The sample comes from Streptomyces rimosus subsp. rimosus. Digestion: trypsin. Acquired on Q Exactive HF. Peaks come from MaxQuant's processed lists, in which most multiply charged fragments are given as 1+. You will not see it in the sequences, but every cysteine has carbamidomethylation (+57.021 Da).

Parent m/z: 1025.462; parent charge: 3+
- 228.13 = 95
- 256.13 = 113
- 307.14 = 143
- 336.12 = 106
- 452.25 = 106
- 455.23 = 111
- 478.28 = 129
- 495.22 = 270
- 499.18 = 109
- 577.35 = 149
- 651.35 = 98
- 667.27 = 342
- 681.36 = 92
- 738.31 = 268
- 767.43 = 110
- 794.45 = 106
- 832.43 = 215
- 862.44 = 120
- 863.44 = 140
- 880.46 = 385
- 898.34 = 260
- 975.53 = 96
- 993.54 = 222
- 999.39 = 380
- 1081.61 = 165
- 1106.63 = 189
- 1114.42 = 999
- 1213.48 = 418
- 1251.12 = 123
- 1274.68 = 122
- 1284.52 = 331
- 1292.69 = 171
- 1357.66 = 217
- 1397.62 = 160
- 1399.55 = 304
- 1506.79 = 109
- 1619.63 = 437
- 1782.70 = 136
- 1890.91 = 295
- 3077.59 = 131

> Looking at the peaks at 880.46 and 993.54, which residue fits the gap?
Subtraction gives 113.08, which matches the residue mass of leucine or isoleucine (L/I) (113.08).

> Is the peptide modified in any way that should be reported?
No, none.

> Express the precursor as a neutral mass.
Multiplying (m/z − 1.00728) by 3 gives a neutral mass of 3073.364 Da.

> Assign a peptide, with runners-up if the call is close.
QAPASPVTGALLDAYGYDAVDTCAGDSTCK
Probability: 99%

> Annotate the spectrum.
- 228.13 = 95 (none)
- 256.13 = 113 (int(PAS))
- 307.14 = 143 (y2)
- 336.12 = 106 (int(GYD))
- 452.25 = 106 (int(PASPV))
- 455.23 = 111 (b5)
- 478.28 = 129 (none)
- 495.22 = 270 (y4)
- 499.18 = 109 (int(YGYD))
- 577.35 = 149 (none)
- 651.35 = 98 (b7)
- 667.27 = 342 (y6)
- 681.36 = 92 (none)
- 738.31 = 268 (y7)
- 767.43 = 110 (none)
- 794.45 = 106 (none)
- 832.43 = 215 (none)
- 862.44 = 120 (b10-H2O)
- 863.44 = 140 (b10-NH3)
- 880.46 = 385 (b10)
- 898.34 = 260 (y8)
- 975.53 = 96 (b11-H2O)
- 993.54 = 222 (b11)
- 999.39 = 380 (y9)
- 1081.61 = 165 (none)
- 1106.63 = 189 (b12)
- 1114.42 = 999 (y10)
- 1213.48 = 418 (y11)
- 1251.12 = 123 (none)
- 1274.68 = 122 (b14-H2O)
- 1284.52 = 331 (y12)
- 1292.69 = 171 (b14)
- 1357.66 = 217 (none)
- 1397.62 = 160 (none)
- 1399.55 = 304 (y13)
- 1506.79 = 109 (none)
- 1619.63 = 437 (y15)
- 1782.70 = 136 (y16)
- 1890.91 = 295 (none)
- 3077.59 = 131 (none)

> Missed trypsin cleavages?
No.

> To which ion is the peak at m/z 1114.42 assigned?
m/z: 1114.42 | Ion: y10 | Description: the last 10 residues (DTCAGDSTCK), charge 1+

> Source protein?
D-lactate dehydrogenase (cytochrome) (SRIMR7_04535, A0ABY3YUR1), residues 605 to 634.